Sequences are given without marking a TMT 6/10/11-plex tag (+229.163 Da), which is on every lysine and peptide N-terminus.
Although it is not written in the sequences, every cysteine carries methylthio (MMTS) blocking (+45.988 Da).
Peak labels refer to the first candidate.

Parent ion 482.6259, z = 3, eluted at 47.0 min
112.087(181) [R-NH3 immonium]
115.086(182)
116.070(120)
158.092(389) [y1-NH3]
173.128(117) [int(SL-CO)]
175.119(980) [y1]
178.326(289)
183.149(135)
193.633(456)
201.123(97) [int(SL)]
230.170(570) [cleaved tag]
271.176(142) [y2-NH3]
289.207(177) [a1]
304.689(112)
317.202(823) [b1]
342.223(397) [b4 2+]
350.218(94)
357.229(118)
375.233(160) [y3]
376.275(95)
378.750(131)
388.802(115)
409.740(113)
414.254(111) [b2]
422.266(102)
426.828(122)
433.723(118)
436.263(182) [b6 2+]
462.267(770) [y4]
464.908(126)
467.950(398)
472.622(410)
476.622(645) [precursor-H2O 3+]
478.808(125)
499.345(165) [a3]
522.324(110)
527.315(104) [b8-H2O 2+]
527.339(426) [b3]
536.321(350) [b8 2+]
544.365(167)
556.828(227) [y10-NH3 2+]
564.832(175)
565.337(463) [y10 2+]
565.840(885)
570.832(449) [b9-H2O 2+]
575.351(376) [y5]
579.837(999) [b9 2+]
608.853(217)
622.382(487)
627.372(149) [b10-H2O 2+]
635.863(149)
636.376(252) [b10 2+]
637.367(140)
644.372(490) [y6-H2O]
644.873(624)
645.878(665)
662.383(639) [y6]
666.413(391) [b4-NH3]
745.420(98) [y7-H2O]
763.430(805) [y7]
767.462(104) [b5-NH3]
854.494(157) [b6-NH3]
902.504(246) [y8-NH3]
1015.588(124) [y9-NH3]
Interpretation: SPLRTSLSSLR 99%
Monoisotopic mass: 1444.8565 Da
Precursor error: -0.4 ppm
Share of listed intensity explained: 65%
Taxon: Mus musculus

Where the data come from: Taxon: Mus musculus. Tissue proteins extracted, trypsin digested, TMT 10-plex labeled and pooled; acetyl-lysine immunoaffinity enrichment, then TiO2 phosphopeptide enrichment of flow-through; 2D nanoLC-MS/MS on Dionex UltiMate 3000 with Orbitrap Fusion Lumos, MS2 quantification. The enzyme used for digestion was trypsin. Instrument | Orbitrap Fusion Lumos.